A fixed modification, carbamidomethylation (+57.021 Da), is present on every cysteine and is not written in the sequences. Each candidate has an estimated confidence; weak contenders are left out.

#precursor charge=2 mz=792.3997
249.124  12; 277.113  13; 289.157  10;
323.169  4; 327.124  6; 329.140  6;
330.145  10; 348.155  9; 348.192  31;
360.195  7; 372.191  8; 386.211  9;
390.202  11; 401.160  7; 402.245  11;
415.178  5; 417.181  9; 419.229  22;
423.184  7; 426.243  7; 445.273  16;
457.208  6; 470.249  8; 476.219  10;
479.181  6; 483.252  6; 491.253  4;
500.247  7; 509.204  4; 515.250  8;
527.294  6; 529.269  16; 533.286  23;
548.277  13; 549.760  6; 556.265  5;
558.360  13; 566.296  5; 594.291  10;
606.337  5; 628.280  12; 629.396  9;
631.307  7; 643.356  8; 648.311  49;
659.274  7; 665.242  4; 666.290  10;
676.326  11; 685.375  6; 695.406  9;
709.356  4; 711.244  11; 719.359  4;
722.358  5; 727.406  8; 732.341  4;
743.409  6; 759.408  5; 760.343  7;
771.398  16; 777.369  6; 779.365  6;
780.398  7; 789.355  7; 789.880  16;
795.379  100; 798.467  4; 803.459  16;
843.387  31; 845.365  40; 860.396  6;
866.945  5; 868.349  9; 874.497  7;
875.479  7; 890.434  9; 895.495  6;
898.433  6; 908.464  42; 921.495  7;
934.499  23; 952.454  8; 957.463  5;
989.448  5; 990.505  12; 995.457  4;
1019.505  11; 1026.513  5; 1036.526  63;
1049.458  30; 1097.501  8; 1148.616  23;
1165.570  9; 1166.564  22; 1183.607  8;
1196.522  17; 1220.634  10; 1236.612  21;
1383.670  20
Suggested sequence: SIFAEQLFDMLNR
How sure: 0.99
Close rivals: none
Precursor mass error: +2.2 ppm
Measured neutral mass: 1582.785 Da
Ions assigned:
289.157: y2+ +NR
402.245: y3+ +L
533.286: y4+ +M
648.311: y5+ +D
795.379: y6+ +F
908.464: y7+ +L
1036.526: y8+ +Q
1165.570: y9+ +E
1236.612: y10+ +A
1383.670: y11+ +F
348.192: b3+ +SIF
419.229: b4+ +A
548.277: b5+ +E
676.326: b6+ +Q
777.369: y6-H2O+
1019.505: y8-NH3+
771.398: b7-H2O+
330.145: int. FAE-H2O
348.155: int. FAE

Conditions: The sample was taken from Arabidopsis thaliana. The proteins underwent trypsin digestion. Tandem mass spectra were obtained on maXis.